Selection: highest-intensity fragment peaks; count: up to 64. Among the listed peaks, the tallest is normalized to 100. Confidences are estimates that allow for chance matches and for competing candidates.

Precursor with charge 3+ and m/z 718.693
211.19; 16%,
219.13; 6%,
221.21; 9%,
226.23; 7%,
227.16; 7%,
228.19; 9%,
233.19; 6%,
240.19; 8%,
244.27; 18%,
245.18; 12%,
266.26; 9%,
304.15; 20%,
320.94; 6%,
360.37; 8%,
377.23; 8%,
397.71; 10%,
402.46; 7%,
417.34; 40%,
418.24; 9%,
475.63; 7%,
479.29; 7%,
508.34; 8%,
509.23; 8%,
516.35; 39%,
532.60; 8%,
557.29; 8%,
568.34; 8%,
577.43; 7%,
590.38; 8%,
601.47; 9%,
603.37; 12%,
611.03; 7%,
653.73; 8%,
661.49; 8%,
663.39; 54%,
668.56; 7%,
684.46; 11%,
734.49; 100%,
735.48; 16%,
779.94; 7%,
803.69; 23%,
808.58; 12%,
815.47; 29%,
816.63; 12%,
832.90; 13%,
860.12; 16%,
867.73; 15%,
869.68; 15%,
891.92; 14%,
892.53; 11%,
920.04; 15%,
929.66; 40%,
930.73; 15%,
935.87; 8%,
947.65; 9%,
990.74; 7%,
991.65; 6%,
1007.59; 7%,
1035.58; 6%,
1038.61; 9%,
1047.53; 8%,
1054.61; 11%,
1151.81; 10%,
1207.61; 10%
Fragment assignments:
  304.15 y2 +ER
  417.34 y3 +L
  516.35 y4 +V
  663.39 y5 +F
  734.49 y6 +A
  947.65 y8 +NV
  228.19 b2 +AR
  601.47 b5 +PYL
  1207.61 b10
  661.49 b11^2+ +N
  869.68 b15^2+
  990.74 b17^2+ +LE
  815.47 y7-H2O
  211.19 b2-NH3
  684.46 b6-H2O
  418.24 y3 13C
  735.48 y6 13C
  816.63 y7-H2O 13C
Proposed peptide: ARPYLTSEC(+57.02)ENVAFVLER [very high, 99%]
PTMs: carbamidomethylation on C9
Formula: C94H148N26O30S
Intensity explained: 47%
Bonds covered: 10 of 17
Precursor neutral mass: 2153.057 Da
Order not shown by the fragments: A1-R2, P3-L5, T6-E10

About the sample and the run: The sample was prepared from Gallus gallus. Cleavage enzyme: trypsin. Analysis was carried out on LTQ Orbitrap Velos. The fragment scans are low resolution (about ±0.5 m/z).